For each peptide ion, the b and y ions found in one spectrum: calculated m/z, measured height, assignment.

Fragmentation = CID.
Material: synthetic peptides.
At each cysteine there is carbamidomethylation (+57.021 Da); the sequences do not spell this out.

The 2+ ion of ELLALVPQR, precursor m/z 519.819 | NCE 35
243.134  9 [b2]
356.218  9 [b3]
398.756  7 [y7++]
400.230  100 [y3]
427.255  12 [b4]
499.299  56 [y4]
540.339  20 [b5]
612.383  31 [y5]
639.408  33 [b6]
683.420  22 [y6]
796.504  14 [y7]

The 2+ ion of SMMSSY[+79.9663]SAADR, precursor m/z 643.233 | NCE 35
219.080  14 [b2]
290.146  8 [y2]
350.120  10 [b3]
361.183  10 [y3]
425.161  1 [y7++]
432.220  6 [y4]
437.152  6 [b4]
468.677  4 [y8++]
519.252  18 [y5]
524.184  2 [b5]
534.197  100 [y9++]
599.717  4 [y10++]
762.282  19 [y6]
767.214  4 [b6]
849.314  29 [y7]
854.246  2 [b7]
925.283  4 [b8]
936.346  80 [y8]
996.320  6 [b9]
1067.386  24 [y9]
1111.347  5 [b10]

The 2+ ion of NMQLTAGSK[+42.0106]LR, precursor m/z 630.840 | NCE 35
246.091  9 [b2]
288.203  20 [y2]
374.149  25 [b3]
387.727  1 [y7++]
458.309  24 [y3]
487.233  43 [b4]
508.298  19 [y9++]
545.341  27 [y4]
573.819  7 [y10++]
588.281  20 [b5]
602.362  100 [y5]
659.318  25 [b6]
673.399  46 [y6]
716.340  7 [b7]
774.447  74 [y7]
803.372  9 [b8]
887.531  48 [y8]
973.477  13 [b9]
1015.589  30 [y9]
1086.561  17 [b10]

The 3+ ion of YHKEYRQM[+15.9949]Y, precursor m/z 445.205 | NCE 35
182.081  19 [y1]
301.130  44 [b2]
439.219  37 [b6++]
503.249  11 [b7++]
517.242  59 [y7++]
558.267  7 [b4]
576.766  74 [b8++]
585.772  100 [y8++]

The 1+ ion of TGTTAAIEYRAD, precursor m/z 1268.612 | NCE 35
503.246  3 [b6]
524.246  59 [y4]
616.330  6 [b7]
653.289  4 [y5]
745.373  2 [b8]
766.373  4 [y6]
837.410  9 [y7]
908.447  19 [y8]
1009.495  8 [y9]
1064.537  100 [b10]
1110.543  12 [y10]
1135.574  91 [b11]
1167.564  6 [y11]

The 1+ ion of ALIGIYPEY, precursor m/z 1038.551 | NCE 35
355.234  5 [b4]
408.177  28 [y3]
468.318  9 [b5]
571.240  57 [y4]
631.381  100 [b6]
684.324  2 [y5]
728.434  4 [b7]
741.345  6 [y6]
854.429  16 [y7]
857.477  17 [b8]